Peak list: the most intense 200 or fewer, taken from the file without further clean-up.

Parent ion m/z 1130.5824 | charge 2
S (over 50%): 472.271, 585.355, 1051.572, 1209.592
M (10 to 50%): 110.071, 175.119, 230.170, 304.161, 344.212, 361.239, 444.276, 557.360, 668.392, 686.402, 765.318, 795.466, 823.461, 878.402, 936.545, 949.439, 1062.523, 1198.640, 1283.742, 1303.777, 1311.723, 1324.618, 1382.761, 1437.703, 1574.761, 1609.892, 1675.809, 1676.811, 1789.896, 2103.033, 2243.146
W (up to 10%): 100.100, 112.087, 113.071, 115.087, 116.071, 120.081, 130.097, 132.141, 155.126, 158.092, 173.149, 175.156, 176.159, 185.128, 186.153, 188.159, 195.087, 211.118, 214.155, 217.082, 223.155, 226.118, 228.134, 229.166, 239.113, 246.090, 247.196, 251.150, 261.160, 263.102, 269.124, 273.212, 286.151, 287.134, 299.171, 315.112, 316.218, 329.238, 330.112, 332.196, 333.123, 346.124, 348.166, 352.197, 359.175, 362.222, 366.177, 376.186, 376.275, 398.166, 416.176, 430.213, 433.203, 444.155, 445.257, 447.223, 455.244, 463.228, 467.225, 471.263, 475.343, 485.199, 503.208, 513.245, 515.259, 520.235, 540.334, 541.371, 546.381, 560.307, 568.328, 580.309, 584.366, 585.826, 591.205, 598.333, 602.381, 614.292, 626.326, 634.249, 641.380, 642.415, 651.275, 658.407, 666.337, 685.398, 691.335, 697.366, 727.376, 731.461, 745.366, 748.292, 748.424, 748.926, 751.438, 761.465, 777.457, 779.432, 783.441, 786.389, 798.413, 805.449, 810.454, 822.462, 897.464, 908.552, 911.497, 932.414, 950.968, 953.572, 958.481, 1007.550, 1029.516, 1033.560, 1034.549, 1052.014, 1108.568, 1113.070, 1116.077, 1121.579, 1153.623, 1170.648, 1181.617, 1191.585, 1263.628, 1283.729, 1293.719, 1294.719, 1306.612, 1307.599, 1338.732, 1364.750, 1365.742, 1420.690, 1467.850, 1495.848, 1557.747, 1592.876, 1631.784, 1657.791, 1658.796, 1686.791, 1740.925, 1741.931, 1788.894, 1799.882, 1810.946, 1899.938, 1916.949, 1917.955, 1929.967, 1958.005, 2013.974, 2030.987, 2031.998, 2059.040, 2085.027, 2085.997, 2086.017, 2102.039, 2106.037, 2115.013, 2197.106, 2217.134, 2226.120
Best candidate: (+229.16)-NQITHIDFLAINMSEER
Match confidence: 99%
Alternative assignments: none
Elemental formula: C95[13C]4H159N26[15N]O31S
Error: -0.8 ppm
Matched intensity: 78%
Cleavages seen: 16 of 16
Source protein: Large ribosomal subunit protein bL25 (rplY, Q99WA2)
Organism: Staphylococcus aureus
Measured neutral mass: 2259.150 Da
Assigned peaks:
- 175.12: y1 +R
- 304.16: y2 +E
- 433.20: y3 +E
- 520.24: y4 +S
- 651.28: y5 +M
- 765.32: y6 +N
- 878.40: y7 +I
- 949.44: y8 +A
- 1062.52: y9 +L
- 1209.59: y10 +F
- 1324.62: y11 +D
- 1437.70: y12 +I
- 1574.76: y13 +H
- 1675.81: y14 +T
- 1788.89: y15 +I
- 1916.95: y16 +Q
- 344.21: b1 +(+229.16)-N
- 472.27: b2 +Q
- 585.36: b3 +I
- 686.40: b4 +T
- 823.46: b5 +H
- 936.55: b6 +I
- 1051.57: b7 +D
- 1198.64: b8 +F
- 1311.72: b9 +L
- 1382.76: b10 +A
- 1495.85: b11 +I
- 748.42: b11++
- 1609.89: b12 +N
- 805.45: b12++
- 1740.93: b13 +M
- 158.09: y1-NH3
- 286.15: y2-H2O
- 287.13: y2-NH3
- 416.18: y3-NH3
- 503.21: y4-NH3
- 634.25: y5-NH3
- 748.29: y6-NH3
- 932.41: y8-NH3
- 1191.59: y10-H2O
- 1306.61: y11-H2O
- 1307.60: y11-NH3
- 1557.75: y13-NH3
- 1657.79: y14-H2O
- 1658.80: y14-NH3
- 1899.94: y16-NH3
- 455.24: b2-NH3
- 568.33: b3-NH3
- 668.39: b4-H2O
- 1033.56: b7-H2O
- 1034.55: b7-NH3
- 1181.62: b8-NH3
- 1293.72: b9-H2O
- 1364.75: b10-H2O
- 1810.95: b14-NH3
- 316.22: a1
- 444.28: a2
- 557.36: a3
- 658.41: a4
- 795.47: a5
- 908.55: a6
- 1170.65: a8
- 1283.73: a9
- 1467.85: a11
- 1121.58: precursor-H2O++
- 185.13: internal-LA
- 211.12: internal-TH-CO
- 217.08: internal-SE
- 223.16: internal-HI-CO
- 228.13: internal-IN
- 239.11: internal-TH
- 246.09: internal-NM
- 251.15: internal-HI
- 261.16: internal-FL
- 263.10: internal-DF
- 299.17: internal-AIN
- 315.11: internal-NMS-H2O
- 332.20: internal-FLA
- 333.12: internal-NMS
- 346.12: internal-SEE
- 352.20: internal-ITH
- 359.18: internal-INM
- 366.18: internal-HID
- 376.19: internal-IDF
- 430.21: internal-AINM
- 447.22: internal-DFLA
- 467.23: internal-THID
- 513.25: internal-HIDF
- 110.07: imm(H)
- 112.09: imm(R-NH3)
- 120.08: imm(F)
- 230.17: cleaved tag
- 1294.72: b9-H2O iso1
- 1365.74: b10-H2O iso1
- 1741.93: b13 iso1

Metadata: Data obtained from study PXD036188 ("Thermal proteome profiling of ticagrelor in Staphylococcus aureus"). The sample was obtained from Staphylococcus aureus. Two-dimensional thermal proteome profiling (temperature and ticagrelor concentration) was used to find proteins whose stability or abundance changes when Staphylococcus aureus lysate or live cells are exposed to the antiplatelet drug ticagrelor. This was part of a study of drug combinations in Gram-positive bacteria, where ticagrelor synergised with cationic antibiotics. The sample: tmt mix: ticagrelor doses and temperatures (2D thermal proteome profiling). The digestion used trypsin. Which instrument? Q Exactive.